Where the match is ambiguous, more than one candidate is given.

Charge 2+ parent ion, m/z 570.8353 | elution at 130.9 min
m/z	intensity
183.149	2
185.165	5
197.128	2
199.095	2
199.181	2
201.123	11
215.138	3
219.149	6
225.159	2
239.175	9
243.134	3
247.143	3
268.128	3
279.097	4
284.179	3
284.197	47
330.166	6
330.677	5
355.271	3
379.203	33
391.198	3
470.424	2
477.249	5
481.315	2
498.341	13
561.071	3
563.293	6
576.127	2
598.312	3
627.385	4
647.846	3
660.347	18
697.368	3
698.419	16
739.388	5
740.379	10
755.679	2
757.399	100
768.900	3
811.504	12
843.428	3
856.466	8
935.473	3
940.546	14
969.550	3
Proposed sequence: SLELAEPLLR, almost certain, 98%
PTMs: none
Error: +0.9 ppm
From protein: ATP-dependent RNA helicase DeaD (deaD-1, Q8KET5)
Protein positions: 31-40
Taxon: Chlorobaculum tepidum
Observed mass: 1139.656 Da
Assigned peaks:
498.341 y4
627.385 y5
698.419 y6
811.504 y7
940.546 y8
201.123 b2
330.166 b3
740.379 b7
481.315 y4-NH3
Likely interfering peptide: GILVPPGPFSR, charge 2, m/z 570.33; its peaks: b3 284.197, y5 563.293, y6 660.347, y7 757.399, y8 856.466, y9 969.550

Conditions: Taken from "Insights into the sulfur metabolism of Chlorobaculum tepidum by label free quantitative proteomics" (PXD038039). The origin of the sample is Chlorobaculum tepidum TLS. Sample conditions: material: whole cell lysate; time: 40 hours post incubation. Protease: trypsin. Peptide fragmentation: HCD.